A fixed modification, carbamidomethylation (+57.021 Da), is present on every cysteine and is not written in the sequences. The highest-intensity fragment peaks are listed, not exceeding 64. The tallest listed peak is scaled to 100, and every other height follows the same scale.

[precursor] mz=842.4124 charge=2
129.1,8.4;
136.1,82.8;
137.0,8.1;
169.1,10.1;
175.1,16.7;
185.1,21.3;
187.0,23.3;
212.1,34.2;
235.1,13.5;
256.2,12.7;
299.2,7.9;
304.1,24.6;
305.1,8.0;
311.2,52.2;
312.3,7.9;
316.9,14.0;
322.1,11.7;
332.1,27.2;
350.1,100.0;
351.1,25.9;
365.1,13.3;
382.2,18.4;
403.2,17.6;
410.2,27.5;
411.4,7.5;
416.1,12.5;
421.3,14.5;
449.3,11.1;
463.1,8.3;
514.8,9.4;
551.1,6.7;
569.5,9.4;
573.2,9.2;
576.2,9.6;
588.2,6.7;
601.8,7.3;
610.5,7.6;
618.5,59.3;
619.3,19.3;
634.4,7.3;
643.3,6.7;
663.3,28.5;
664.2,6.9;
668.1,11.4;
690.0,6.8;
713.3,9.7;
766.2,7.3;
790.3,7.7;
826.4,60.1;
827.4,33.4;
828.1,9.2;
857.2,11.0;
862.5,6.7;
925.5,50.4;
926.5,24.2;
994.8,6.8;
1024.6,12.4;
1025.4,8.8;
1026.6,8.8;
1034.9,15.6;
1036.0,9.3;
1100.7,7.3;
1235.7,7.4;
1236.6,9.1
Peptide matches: {"EGYVPNVVYSCGAIR": "99%"}
Formula: C74H114N20O23S; Cleavages seen: 10 of 14; Observed mass: 1682.810 Da
Peak assignments:
175.1 y1 +R
416.1 y4 +GAI
576.2 y5 +C
663.3 y6 +S
826.4 y7 +Y
925.5 y8 +V
1024.6 y9 +V
1235.7 y11 +PN
618.5 y11++
668.1 y12++ +V
187.0 b2 +EG
350.1 b3 +Y
449.3 b4 +V
169.1 b2-H2O
332.1 b3-H2O
643.3 b6-NH3
322.1 a3
421.3 a4
136.1 Y immonium
351.1 b3 M+1
664.2 y6 M+1
827.4 y7 M+1
926.5 y8 M+1
1025.4 y9 M+1

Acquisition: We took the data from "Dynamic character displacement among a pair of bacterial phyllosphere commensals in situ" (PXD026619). Species listed for the study: Rhizobium sp. Leaf68 and Sphingomonas sp. Leaf257. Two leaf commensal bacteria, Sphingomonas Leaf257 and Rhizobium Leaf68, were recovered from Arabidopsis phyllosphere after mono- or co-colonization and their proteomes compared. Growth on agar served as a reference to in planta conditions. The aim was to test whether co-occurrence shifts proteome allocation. The digesting enzyme was trypsin. The measurements used Orbitrap Fusion as the mass spectrometer and HCD for fragmentation. Fragment masses are of low resolution, good to about 0.5 m/z.